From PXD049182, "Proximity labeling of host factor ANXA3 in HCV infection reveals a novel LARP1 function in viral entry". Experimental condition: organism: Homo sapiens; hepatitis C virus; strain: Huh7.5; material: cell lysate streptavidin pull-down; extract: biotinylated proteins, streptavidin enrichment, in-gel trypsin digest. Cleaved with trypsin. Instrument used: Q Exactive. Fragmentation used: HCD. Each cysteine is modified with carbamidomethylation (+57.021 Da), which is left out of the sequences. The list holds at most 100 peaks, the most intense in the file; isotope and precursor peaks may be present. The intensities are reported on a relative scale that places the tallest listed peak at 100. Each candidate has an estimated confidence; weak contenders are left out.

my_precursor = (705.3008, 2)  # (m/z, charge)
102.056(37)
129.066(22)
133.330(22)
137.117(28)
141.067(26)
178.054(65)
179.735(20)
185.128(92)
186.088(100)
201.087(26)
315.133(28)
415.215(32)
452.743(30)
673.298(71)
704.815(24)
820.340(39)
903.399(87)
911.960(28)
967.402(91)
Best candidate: GGAEQFM(ox)EETER(+10)
Est. probability: 99%
Matched intensity: 62%
Backbone bonds with an ion: 7 of 11
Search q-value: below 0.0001
Protein: T-complex protein 1 subunit eta (CCT7, Q99832)
Residues: 376-387
Measured neutral mass: 1408.587 Da
Peaks accounted for: 186.088 (b3), 185.128 (y1), 967.402 (y7), 673.298 (y5), 820.340 (y6), 102.056 (Imm-E), 415.215 (y3), 315.133 (b4), 201.087 (int(AE)), 129.066 (int(GA))